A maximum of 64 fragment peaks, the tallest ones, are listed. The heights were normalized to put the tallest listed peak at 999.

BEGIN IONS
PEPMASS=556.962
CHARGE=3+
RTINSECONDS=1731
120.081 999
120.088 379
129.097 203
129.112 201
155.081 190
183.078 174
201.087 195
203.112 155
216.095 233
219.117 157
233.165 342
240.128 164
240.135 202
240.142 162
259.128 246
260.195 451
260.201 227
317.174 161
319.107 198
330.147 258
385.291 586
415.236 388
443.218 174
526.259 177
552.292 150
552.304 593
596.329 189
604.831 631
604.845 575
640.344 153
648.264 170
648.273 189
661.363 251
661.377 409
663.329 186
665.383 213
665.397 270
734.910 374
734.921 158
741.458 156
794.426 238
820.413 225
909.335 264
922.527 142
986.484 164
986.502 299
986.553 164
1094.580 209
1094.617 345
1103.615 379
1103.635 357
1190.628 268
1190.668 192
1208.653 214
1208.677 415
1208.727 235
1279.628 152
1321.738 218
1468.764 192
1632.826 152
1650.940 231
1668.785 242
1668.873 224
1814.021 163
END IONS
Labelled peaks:
| m/z | ion |
|---|---|
| 120.081 | immonium F |
| 183.078 | b2-H2O |
| 201.087 | b2 |
| 260.195 | y2 |
| 330.147 | b3-H2O |
| 415.236 | int(NTAK) |
| 443.218 | b4-H2O |
| 552.304 | y4 |
| 596.329 | y10-NH3++ |
| 604.831 | y10++ |
| 661.377 | y11++ |
| 665.383 | y5 |
| 734.910 | y12++ |
| 794.426 | y6 |
| 922.527 | y7 |
| 986.502 | b9-H2O |
| 1094.617 | y9 |
| 1190.628 | y10-H2O |
| 1208.653 | y10 |
| 1321.738 | y11 |
| 1668.873 | parent |
Candidates:
1. EAFINTAKEIYEKI: high
PTMs: none
Calculated monoisotopic mass: 1667.8770 Da
Backbone bonds with an ion: 9 of 13
Protein: Ras-related protein Rab-2A (RAB2A, P61019)
Location: 158-171
Protein's organism: Homo sapiens
Precursor neutral mass: 1667.864 Da
Residues whose order the peaks leave open: E1-A2, T6-A7, Y11-E12, K13-I14

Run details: The sample was obtained from Homo sapiens. The sample: run type: fraction series; strain: IHW09060; material: HLA-homozygous B lymphoblastoid cells; medium: RPMI with 15% fetal bovine serum and sodium pyruvate; extract: HLA-DQ-bound peptides (SPVL3 antibody affinity eluate); fraction: RP-HPLC fraction 24. The peptides were analyzed without enzymatic digestion. The measurements were made on TripleTOF 5600.